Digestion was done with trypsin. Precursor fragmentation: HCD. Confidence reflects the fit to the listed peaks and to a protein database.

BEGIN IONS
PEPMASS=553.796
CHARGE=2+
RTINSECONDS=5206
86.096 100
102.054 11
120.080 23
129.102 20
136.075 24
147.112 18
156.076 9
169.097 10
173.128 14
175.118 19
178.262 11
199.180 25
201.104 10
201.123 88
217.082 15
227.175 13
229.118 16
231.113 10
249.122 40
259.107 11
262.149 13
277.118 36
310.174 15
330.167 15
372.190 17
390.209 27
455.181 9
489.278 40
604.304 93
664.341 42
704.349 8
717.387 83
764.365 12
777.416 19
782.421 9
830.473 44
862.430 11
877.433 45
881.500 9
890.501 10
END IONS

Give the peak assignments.
m/z 175.118: y(1)
m/z 262.149: y(2)
m/z 489.278: y(4)
m/z 604.304: y(5)
m/z 830.473: y(7)
m/z 277.118: b(2)
m/z 717.387: b(6)
m/z 259.107: b(2)-H2O
m/z 372.190: b(3)-H2O
m/z 102.054: a(1)
m/z 249.122: a(2)
m/z 199.180: internal LL-CO
m/z 201.123: internal LD-CO
m/z 227.175: internal LL
m/z 229.118: internal LD
m/z 86.096: immonium L/I
m/z 120.080: immonium F

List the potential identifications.
  EFLLDVQSR (99%)

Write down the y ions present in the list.
y1, y2, y4, y5 and y7.

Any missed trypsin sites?
No missed cleavages.

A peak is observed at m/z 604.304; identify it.
m/z 604.304 is y(5): the last 5 residues (DVQSR), charge 1+.

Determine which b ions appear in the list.
b2 and b6.